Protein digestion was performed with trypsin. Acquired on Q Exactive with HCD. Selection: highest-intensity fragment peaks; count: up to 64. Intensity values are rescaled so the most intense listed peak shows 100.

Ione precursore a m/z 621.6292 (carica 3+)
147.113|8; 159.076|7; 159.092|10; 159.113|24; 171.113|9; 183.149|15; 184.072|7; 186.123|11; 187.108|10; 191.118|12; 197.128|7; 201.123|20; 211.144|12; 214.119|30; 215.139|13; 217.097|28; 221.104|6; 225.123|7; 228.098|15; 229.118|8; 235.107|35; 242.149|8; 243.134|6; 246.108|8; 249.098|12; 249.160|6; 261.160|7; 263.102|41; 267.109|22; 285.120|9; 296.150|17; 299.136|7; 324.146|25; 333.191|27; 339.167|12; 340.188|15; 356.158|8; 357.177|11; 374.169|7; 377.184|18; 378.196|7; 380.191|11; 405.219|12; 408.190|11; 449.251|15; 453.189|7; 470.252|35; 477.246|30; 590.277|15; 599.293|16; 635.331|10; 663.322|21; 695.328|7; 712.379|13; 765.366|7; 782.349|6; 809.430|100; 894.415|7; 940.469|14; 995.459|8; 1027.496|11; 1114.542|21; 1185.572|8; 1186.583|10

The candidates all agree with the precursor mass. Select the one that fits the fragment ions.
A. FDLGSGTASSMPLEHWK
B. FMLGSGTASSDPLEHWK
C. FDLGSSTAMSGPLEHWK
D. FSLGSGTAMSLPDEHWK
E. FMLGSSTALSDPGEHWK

Final answer: A, FDLGSGTASSMPLEHWK. b and y ions matched in the spectrum: 12 for A, 8 for B, 9 for C, 6 for D and 5 for E.

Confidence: very high, 99%
Explained peaks: 147.113 is y1 | 159.092 is imm. W | 228.098 is internal SGT-H2O | 235.107 is a2 | 246.108 is internal SGT | 263.102 is b2 | 333.191 is y2 | 340.188 is internal PLE | 380.191 is internal LEH | 405.219 is y6²⁺ | 453.189 is internal EHW | 470.252 is y3 | 477.246 is internal PLEH | 599.293 is y4 | 663.322 is y12-H2O²⁺ | 712.379 is y5 | 809.430 is y6 | 940.469 is y7 | 1027.496 is y8 | 1114.542 is y9 | 1185.572 is y10 | 1186.583 is y10+i